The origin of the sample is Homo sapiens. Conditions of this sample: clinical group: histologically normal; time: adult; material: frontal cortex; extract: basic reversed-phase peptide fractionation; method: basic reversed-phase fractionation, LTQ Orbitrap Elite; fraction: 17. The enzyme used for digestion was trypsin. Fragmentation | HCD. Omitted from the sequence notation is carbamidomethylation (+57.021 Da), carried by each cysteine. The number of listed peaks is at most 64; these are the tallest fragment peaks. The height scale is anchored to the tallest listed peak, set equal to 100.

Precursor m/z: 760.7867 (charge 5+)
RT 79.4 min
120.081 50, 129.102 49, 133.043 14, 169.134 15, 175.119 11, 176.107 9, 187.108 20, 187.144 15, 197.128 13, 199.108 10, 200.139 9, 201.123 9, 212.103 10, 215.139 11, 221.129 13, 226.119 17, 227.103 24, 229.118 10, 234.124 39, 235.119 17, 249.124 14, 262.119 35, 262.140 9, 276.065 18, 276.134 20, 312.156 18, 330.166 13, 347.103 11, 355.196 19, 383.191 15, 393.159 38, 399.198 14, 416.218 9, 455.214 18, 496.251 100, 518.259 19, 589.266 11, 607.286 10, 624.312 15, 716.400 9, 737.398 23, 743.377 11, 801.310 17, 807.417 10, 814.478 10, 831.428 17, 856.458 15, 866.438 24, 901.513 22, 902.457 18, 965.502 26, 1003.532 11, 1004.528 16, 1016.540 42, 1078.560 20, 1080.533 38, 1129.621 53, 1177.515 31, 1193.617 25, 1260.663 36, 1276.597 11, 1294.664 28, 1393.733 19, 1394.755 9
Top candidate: FTKPELDACDVPEKYPQLFQVTLDVELQPHDK
P(correct): 0.99
Molecular formula: C172H263N41O54S
Monoisotopic mass: 3798.8815 Da
Intensity explained: 52%
Backbone bonds with an ion: 17 of 31
Source protein: Auxilin (DNAJC6, O75061)
Taxon: Homo sapiens
Neutral mass: 3798.897 Da
Order not shown by the fragments: F1-T2, K3-L6, C9-D10, P12-Q20, D31-K32
Explained peaks: 120.081 = F immonium, 129.102 = y1-H2O, 133.043 = C(cam) immonium, 221.129 = a2, 249.124 = b2, 262.140 = y2, 312.156 = int. DVP, 330.166 = int. TLD, 347.103 = int. DAC, 355.196 = int. KPE, 399.198 = y3, 416.218 = b7^2+, 455.214 = int. PELD, 496.251 = y4, 518.259 = int. PEKY, 589.266 = b10^2+, 607.286 = y5-NH3, 624.312 = y5, 716.400 = b6, 737.398 = y6, 743.377 = int. PEKYPQ, 831.428 = b7, 866.438 = y7, 902.457 = b8, 965.502 = y8, 1080.533 = y9, 1177.515 = b10, 1193.617 = y10, 1276.597 = b11, 1294.664 = y11, 1393.733 = y12